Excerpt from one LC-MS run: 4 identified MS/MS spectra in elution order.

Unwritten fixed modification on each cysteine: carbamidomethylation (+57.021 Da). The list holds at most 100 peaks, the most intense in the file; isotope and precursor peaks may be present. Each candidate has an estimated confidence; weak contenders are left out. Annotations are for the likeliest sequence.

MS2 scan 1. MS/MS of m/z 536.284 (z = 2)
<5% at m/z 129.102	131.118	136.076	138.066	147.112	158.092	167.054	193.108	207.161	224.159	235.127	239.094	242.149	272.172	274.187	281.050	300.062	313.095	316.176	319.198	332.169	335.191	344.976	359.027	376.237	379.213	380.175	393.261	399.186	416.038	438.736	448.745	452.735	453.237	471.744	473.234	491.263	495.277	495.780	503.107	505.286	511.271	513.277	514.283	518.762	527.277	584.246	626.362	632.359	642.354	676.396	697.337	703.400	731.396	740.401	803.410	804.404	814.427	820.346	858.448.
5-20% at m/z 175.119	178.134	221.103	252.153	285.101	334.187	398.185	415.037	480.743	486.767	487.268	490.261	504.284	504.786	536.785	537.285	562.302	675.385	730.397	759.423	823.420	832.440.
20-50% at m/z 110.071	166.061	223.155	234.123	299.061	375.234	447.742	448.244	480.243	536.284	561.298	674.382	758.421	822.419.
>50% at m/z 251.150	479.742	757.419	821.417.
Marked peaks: immonium H (110.071); y1-NH3 (158.092); y1 (175.119); a2 (223.155); a2 isotope (224.159); b2 (251.150); b2 isotope (252.153); y2 (274.187); HM(ox) internal (285.101); b3-CH4SO (334.187); b3-CH4SO isotope (335.191); y3 (375.234); y3 isotope (376.237); b3-H2O (380.175); b3 (398.185); b3 isotope (399.186); y8-CH4SO(2+) (447.742); y8-CH4SO(2+) isotope (448.244); y8-CH4SO(2+) 2nd isotope (448.745); y4-NH3 (473.234); y8(2+) (479.742); y8(2+) isotope (480.243); y8(2+) 2nd isotope (480.743); y4 (490.261); y4 isotope (491.263); parent-CH4SO(2+) (504.284); parent-CH4SO(2+) isotope (504.786); parent-CH4SO(2+) 2nd isotope (505.286); b4 (511.271); parent-H2O(2+) (527.277); parent(2+) (536.284); parent(2+) isotope (536.785); parent(2+) 2nd isotope (537.285); y5 (561.298); y5 isotope (562.302); y6 (674.382); y6 isotope (675.385); b6 (697.337); y7-CH4SO (757.419); y7-CH4SO isotope (758.421); y7-CH4SO 2nd isotope (759.423); y7-H2O (803.410); y7 (821.417); y7 isotope (822.419); y7 2nd isotope (823.420)
Suggested sequence: LHM(ox)IADTVR
How sure: confident
Could also be: none in contention
Calculated mass: 1070.5543 Da
Measured neutral mass: 1070.553 Da
Residues the ladder does not order: none

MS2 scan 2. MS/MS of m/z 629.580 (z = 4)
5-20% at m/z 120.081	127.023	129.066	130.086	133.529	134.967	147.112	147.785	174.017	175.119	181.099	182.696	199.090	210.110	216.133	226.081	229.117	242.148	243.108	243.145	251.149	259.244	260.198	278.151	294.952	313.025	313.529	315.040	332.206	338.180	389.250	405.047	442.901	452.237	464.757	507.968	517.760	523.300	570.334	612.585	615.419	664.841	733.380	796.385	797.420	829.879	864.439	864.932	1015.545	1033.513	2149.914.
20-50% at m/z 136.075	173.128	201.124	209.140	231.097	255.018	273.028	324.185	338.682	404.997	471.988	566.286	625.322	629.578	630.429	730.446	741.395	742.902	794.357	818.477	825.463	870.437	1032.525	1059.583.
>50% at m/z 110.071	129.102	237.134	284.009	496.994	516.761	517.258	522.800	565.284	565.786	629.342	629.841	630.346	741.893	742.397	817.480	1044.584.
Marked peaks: immonium H (110.071); y1-H2O (129.102); y1-NH3 (130.086); y1 (147.112); a2 (209.140); b2 (237.134); b3-H2O (332.206); b6(2+) (338.180); b6(2+) isotope (338.682); y3 (389.250); b8(2+) (452.237); y8-NH3(2+) (464.757); b9(2+) (516.761); b10(2+) (565.284); b10(2+) isotope (565.786); b10(2+) 2nd isotope (566.286); y5 (615.419); y6 (730.446); y13-NH3(2+) (733.380); y13(2+) (741.893); y13(2+) isotope (742.397); y13(2+) 2nd isotope (742.902); y14-H2O(2+) (797.420); y7 (817.480); y7 isotope (818.477); b9 (1032.525); y9 (1059.583)
Suggested sequence: HVLTSHIDEPPTQNQSDLLNKK with an M+1 precursor
How sure: fairly confident
Could also be: none in contention
Calculated mass: 2513.2874 Da
Measured neutral mass: 2514.291 Da (M+1 peak)
Residues the ladder does not order: H1-V2, L3-H6, I7-D8, P11-Q13, N14-Q15, N20-K21

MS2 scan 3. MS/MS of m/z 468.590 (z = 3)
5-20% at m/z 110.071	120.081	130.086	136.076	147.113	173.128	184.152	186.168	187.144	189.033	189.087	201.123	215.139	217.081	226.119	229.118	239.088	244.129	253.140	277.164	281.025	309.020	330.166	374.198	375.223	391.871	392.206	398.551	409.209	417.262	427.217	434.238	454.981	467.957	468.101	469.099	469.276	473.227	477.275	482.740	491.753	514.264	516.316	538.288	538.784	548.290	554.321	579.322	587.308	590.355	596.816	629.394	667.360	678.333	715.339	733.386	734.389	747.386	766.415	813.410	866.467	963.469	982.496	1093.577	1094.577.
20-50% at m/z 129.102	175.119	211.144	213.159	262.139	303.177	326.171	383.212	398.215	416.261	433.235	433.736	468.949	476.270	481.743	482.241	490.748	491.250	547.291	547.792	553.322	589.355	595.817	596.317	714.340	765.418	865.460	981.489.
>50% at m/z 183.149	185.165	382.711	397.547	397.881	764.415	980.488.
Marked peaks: immonium H (110.071); y1 (175.119); PI-CO internal (183.149); PI-CO internal isotope (184.152); a2 (185.165); a2 isotope (186.168); DT-CO internal (189.087); ID-CO internal (201.123); PI internal (211.144); b2 (213.159); DT internal (217.081); ID internal (229.118); y4(2+) (277.164); y2 (303.177); PID internal (326.171); IDT internal (330.166); y6-NH3(2+) (374.198); y6(2+) (382.711); y6(2+) isotope (383.212); y10(3+) (397.547); y10(3+) isotope (397.881); y10(3+) 2nd isotope (398.215); y10(3+) 3rd isotope (398.551); y3 (416.261); y3 isotope (417.262); PIDT internal (427.217); y7(2+) (433.235); y7(2+) isotope (433.736); y7(2+) 2nd isotope (434.238); y8-H2O(2+) (481.743); y8-H2O(2+) isotope (482.241); y8-H2O(2+) 2nd isotope (482.740); y8(2+) (490.748); y8(2+) isotope (491.250); y8(2+) 2nd isotope (491.753); y9-H2O(2+) (538.288); y9(2+) (547.291); y9(2+) isotope (547.792); y9(2+) 2nd isotope (548.290); y4 (553.322); y4 isotope (554.321); y10-NH3(2+) (587.308); y10(2+) (595.817); y10(2+) isotope (596.317); y10(2+) 2nd isotope (596.816); y5 (667.360); y6-NH3 (747.386); y6 (764.415); y6 isotope (765.418); y6 2nd isotope (766.415); y7 (865.460); y7 isotope (866.467); y8-NH3 (963.469); y8 (980.488); y8 isotope (981.489); y8 2nd isotope (982.496); y9 (1093.577); y9 isotope (1094.577)
Suggested sequence: LVPIDTPNHLQR with an M+1 precursor
How sure: fairly confident
Could also be: none in contention
Calculated mass: 1401.7728 Da
Measured neutral mass: 1402.748 Da (M+1 peak)
Residues the ladder does not order: L1-V2

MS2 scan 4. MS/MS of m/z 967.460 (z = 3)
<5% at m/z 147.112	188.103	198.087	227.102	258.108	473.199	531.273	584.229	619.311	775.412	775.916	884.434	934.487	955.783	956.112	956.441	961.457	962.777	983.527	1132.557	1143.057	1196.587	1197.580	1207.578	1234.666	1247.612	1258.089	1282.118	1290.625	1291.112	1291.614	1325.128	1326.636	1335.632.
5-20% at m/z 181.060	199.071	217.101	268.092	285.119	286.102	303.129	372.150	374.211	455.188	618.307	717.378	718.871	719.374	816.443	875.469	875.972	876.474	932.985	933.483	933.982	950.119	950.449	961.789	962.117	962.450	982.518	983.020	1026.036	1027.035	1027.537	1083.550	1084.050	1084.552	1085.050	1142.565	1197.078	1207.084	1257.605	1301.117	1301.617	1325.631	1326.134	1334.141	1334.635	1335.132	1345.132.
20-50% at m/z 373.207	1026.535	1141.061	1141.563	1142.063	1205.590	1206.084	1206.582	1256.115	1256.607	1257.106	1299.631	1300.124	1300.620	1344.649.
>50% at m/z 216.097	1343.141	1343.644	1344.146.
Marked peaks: y1 (147.112); a2 (188.103); b2-H2O (198.087); b2-NH3 (199.071); b2 (216.097); b2 isotope (217.101); PE internal (227.102); b3-H2O (285.119); b3-NH3 (286.102); b3 (303.129); b4-H2O (372.150); y3 (373.207); y3 isotope (374.211); b5-H2O (473.199); y5 (531.273); y6 (618.307); y6 isotope (619.311); y7 (717.378); y13(2+) (718.871); y13(2+) isotope (719.374); y14(2+) (775.412); y14(2+) isotope (775.916); y8 (816.443); y16(2+) (875.469); y16(2+) isotope (875.972); y16(2+) 2nd isotope (876.474); y17(2+) (932.985); y17(2+) isotope (933.483); y17(2+) 2nd isotope (933.982); y17(2+) 3rd isotope (934.487); parent-H2O(3+) (961.457); parent-H2O(3+) isotope (961.789); parent-H2O(3+) 2nd isotope (962.117); parent-H2O(3+) 3rd isotope (962.450); y18(2+) (982.518); y18(2+) isotope (983.020); y18(2+) 2nd isotope (983.527); y19(2+) (1026.036); y19(2+) isotope (1026.535); y19(2+) 2nd isotope (1027.035); y19(2+) 3rd isotope (1027.537); y20(2+) (1083.550); y20(2+) isotope (1084.050); y20(2+) 2nd isotope (1084.552); y20(2+) 3rd isotope (1085.050); y21-NH3(2+) (1132.557); y21(2+) (1141.061); y21(2+) isotope (1141.563); y21(2+) 2nd isotope (1142.063); y21(2+) 3rd isotope (1142.565); y22-H2O(2+) (1196.587); y22-NH3(2+) (1197.078); y22-NH3(2+) isotope (1197.580); y22(2+) (1205.590); y22(2+) isotope (1206.084); y22(2+) 2nd isotope (1206.582); y22(2+) 3rd isotope (1207.084); y11 (1234.666); y23(2+) (1256.115); y23(2+) isotope (1256.607); y23(2+) 2nd isotope (1257.106); y23(2+) 3rd isotope (1257.605); y24-H2O(2+) (1290.625); y24(2+) (1299.631); y24(2+) isotope (1300.124); y24(2+) 2nd isotope (1300.620); y24(2+) 3rd isotope (1301.117); y25-H2O(2+) (1334.141); y25-NH3(2+) (1334.635); y25-NH3(2+) isotope (1335.132); y25-NH3(2+) 2nd isotope (1335.632); y25(2+) (1343.141); y25(2+) isotope (1343.644); y25(2+) 2nd isotope (1344.146); y25(2+) 3rd isotope (1344.649)
Suggested sequence: SQSSTEDDSVDSLLSDRYVVVSGTPEK
How sure: confident
Could also be: none in contention
Calculated mass: 2899.3571 Da
Measured neutral mass: 2899.358 Da
Residues the ladder does not order: S1-Q2, S12-L13, S15-D16, R17-V19, G23-T24, P25-E26

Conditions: Organism: Homo sapiens. The protein sample was treated with trypsin for digestion. MS/MS fragmentation: HCD.